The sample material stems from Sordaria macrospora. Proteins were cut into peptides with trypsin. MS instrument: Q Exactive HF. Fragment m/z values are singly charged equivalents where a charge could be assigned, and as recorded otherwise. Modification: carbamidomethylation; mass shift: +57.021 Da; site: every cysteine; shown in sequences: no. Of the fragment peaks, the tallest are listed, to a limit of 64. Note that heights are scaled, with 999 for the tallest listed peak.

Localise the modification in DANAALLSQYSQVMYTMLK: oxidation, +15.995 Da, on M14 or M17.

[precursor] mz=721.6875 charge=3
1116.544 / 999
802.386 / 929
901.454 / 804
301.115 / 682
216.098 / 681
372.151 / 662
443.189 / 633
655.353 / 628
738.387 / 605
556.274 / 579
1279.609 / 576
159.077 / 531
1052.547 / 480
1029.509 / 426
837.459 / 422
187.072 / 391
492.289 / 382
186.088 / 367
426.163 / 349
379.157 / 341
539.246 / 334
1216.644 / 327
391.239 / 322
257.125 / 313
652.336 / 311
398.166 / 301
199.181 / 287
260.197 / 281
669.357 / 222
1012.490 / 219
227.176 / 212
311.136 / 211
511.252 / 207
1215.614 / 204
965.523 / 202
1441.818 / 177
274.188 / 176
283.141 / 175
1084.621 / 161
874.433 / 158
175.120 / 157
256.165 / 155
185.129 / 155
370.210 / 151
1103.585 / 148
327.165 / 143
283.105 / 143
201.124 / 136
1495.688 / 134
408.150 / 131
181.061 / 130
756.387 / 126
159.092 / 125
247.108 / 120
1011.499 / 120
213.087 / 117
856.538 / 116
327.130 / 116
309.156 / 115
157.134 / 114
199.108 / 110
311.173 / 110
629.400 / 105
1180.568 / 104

Evidence: y_3 at 391.239, y_4 at 492.289 and y_5 at 655.353. Fits M14. Does not fit M17. Assigned site M14: DANAALLSQYSQVM(+15.99)YTMLK.

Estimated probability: 99%
Explained peaks:
| m/z | ion |
|---|---|
| 157.134 | internal AL-CO |
| 159.077 | a_2 |
| 185.129 | internal AL |
| 186.088 | internal AN |
| 187.072 | b_2 |
| 199.181 | internal LL-CO |
| 201.124 | internal LS |
| 216.098 | internal SQ |
| 227.176 | internal LL |
| 256.165 | internal AAL |
| 257.125 | internal ANA |
| 260.197 | y_2 |
| 283.105 | b_3-H2O |
| 301.115 | b_3 |
| 370.210 | internal NAAL |
| 372.151 | b_4 |
| 391.239 | y_3 |
| 426.163 | b_5-NH3 |
| 443.189 | b_5 |
| 492.289 | y_4 |
| 539.246 | b_6-NH3 |
| 556.274 | b_6 |
| 652.336 | b_7-NH3 |
| 655.353 | y_5 |
| 669.357 | b_7 |
| 738.387 | y_6-CH4SO |
| 756.387 | b_8 |
| 802.386 | y_6 |
| 837.459 | y_7-CH4SO |
| 901.454 | y_7 |
| 1011.499 | y_8-H2O |
| 1012.490 | y_8-NH3 |
| 1029.509 | y_8 |
| 1052.547 | y_9-CH4SO |
| 1116.544 | y_9 |
| 1215.614 | y_10-CH4SO |
| 1279.609 | y_10 |